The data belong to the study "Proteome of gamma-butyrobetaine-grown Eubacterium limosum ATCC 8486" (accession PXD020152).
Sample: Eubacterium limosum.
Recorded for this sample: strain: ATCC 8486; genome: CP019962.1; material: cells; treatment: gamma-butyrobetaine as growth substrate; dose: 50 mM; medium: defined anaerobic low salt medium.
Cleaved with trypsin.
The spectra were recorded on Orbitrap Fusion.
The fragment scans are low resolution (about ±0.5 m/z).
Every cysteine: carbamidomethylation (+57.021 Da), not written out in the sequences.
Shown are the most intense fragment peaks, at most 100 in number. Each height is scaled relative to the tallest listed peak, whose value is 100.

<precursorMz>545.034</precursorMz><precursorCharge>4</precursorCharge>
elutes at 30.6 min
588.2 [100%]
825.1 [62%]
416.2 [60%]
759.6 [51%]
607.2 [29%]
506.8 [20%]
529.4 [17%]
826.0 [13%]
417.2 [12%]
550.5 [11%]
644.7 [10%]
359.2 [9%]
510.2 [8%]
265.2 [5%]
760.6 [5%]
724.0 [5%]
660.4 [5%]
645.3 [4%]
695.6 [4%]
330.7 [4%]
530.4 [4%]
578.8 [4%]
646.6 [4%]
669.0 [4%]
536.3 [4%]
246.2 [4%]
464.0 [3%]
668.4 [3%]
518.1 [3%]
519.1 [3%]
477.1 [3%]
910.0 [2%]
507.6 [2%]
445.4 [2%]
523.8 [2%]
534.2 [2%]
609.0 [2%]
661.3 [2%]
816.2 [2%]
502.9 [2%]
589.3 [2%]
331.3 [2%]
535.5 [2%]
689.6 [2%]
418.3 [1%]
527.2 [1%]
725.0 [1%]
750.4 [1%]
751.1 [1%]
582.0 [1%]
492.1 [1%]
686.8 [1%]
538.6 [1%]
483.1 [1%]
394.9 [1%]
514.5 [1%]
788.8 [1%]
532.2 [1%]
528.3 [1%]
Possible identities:
* KDHTAHLQDELTGAMIGLAR [almost certain, 99%]
Mods: none; Cleavages seen: 8 of 19; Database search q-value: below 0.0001; Protein match: Hydroxylamine reductase (hcp, A0A6N3GR39); Protein's organism: Eubacterium limosum; Measured neutral mass: 2176.107 Da; Stretches of unproven order: K1-L11, A19-R20
Matched peaks:
b_10++ or b_16+++: 588.2
b_15++: 825.1
y_4+: 416.2
b_14++: 759.6
b_17+++: 607.2
b_14+++: 506.8
y_5+: 529.4
y_4+ isotope: 417.2
b_15+++: 550.5
b_11++ or b_18+++: 644.7
y_3+: 359.2
y_5++: 265.2
b_13++: 724.0
y_6+: 660.4
b_12++: 695.6
y_6++: 330.7
y_5+ isotope: 530.4
y_2+: 246.2
b_17++: 910.0
y_9++: 445.4
y_6+ isotope: 661.3